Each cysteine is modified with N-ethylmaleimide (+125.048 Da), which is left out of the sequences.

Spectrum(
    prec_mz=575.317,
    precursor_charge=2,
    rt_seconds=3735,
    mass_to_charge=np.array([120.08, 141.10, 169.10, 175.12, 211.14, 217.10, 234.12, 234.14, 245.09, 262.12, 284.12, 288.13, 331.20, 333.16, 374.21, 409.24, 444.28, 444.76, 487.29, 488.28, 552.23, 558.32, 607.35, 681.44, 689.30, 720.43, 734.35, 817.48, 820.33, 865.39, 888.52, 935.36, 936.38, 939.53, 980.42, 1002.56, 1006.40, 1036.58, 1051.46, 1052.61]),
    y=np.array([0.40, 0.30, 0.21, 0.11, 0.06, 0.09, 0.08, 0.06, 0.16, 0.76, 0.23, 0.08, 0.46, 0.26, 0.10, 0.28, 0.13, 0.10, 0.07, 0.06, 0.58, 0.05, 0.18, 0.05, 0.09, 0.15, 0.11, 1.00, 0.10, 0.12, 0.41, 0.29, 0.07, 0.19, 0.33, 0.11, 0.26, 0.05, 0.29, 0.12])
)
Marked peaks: y2 at 234.14, y3 at 331.20, y4 at 444.28, y5 at 607.35, y6 at 720.43, y7 at 817.48, y7++ at 409.24, y8 at 888.52, y8++ at 444.76, y9 at 1002.56, b2 at 262.12, b3 at 333.16, b2-NH3 at 245.09, a2 at 234.12, int. AP-CO at 141.10, int. AP at 169.10, int. PI at 211.14, int. PIY at 374.21, int. PIYL at 487.29, imm(F) at 120.08
Proposed peptides:
  FNAPIYLPSK [high, 99%]
Cleavages seen: 8 of 9; Neutral mass: 1148.619 Da; Cleavage: one end was not made by the enzyme; Residues the ladder does not order: S9-K10

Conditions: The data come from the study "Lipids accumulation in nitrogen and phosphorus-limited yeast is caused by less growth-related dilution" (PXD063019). Organisms in this study: Yarrowia lipolytica and Rhodotorula toruloides. Sample details: strain: IFO0880; material: cells; method: label-free data-dependent acquisition, Orbitrap Fusion Lumos. Digestion: trypsin. The fragmentation method was HCD.